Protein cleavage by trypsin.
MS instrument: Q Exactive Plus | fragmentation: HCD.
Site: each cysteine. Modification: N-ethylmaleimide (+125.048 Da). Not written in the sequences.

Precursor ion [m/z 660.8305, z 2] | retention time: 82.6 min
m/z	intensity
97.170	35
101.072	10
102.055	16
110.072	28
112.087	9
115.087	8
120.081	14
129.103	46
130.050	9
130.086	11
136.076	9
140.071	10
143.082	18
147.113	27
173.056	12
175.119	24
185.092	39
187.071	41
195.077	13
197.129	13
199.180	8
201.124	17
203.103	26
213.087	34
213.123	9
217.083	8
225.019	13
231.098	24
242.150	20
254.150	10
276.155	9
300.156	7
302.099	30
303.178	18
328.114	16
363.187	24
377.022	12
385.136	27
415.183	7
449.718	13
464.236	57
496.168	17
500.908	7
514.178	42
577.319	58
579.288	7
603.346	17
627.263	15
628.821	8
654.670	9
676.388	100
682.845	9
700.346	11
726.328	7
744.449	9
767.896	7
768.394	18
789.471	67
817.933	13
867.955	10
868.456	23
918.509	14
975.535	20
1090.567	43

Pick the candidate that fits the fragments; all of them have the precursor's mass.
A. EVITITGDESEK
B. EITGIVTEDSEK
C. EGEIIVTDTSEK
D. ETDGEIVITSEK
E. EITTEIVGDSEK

Option: D; peptide: ETDGEIVITSEK. Ion matches (b and y): 3 for A, 3 for B, 5 for C, 11 for D and 3 for E.

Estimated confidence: 99%
Peak labels: 147.11 (y1 +K), 276.16 (y2 +E), 363.19 (y3 +S), 464.24 (y4 +T), 577.32 (y5 +I), 676.39 (y6 +V), 789.47 (y7 +I), 918.51 (y8 +E), 975.54 (y9 +G), 1090.57 (y10 +D), 231.10 (b2 +ET), 129.10 (y1-18), 130.09 (y1-17), 213.09 (b2-18), 328.11 (b3-18), 385.14 (b4-18), 514.18 (b5-18), 627.26 (b6-18), 726.33 (b7-18), 102.06 (a1), 203.10 (a2), 173.06 (DG internal), 187.07 (GE internal), 217.08 (TD internal), 300.16 (GEI internal), 302.10 (DGE internal), 415.18 (DGEI internal)